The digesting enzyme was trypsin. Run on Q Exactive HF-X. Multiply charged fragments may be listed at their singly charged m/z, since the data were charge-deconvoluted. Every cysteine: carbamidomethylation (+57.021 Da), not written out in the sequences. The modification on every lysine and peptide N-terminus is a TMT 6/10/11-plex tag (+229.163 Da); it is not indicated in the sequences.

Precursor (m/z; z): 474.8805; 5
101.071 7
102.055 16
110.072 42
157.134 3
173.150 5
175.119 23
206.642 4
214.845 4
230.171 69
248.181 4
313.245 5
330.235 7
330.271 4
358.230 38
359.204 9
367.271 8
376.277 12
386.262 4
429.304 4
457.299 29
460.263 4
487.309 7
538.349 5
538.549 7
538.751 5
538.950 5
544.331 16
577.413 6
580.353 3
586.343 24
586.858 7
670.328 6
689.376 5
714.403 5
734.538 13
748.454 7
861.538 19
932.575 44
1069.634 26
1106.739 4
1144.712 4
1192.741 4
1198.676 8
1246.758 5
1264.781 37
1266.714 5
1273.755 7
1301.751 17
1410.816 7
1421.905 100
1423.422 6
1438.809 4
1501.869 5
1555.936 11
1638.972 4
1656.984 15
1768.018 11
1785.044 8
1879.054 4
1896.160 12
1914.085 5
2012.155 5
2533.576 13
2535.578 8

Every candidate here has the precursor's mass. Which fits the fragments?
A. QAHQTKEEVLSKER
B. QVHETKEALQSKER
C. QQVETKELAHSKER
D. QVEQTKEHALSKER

D: QVEQTKEHALSKER. Matched b and y ions: 4 for A, 5 for B, 10 for C and 17 for D.

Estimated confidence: confident
Peaks accounted for: 101.071 imm Q, 102.055 imm E, 110.072 imm H, 175.119 y1+, 230.171 cleaved tag, 330.235 a1+, 358.230 b1+, 429.304 a2+, 457.299 b2+, 487.309 internal KE, 586.343 b3+, 586.858 b6++, 714.403 b4+, 748.454 y4+, 861.538 y5+, 932.575 y6+, 1069.634 y7+, 1198.676 y8+, 1273.755 a7+, 1301.751 b7+, 1410.816 a8+, 1438.809 b8+, 1555.936 y9+, 1638.972 y10-H2O+, 1656.984 y10+, 1768.018 y11-NH3+, 1785.044 y11+, 1914.085 y12+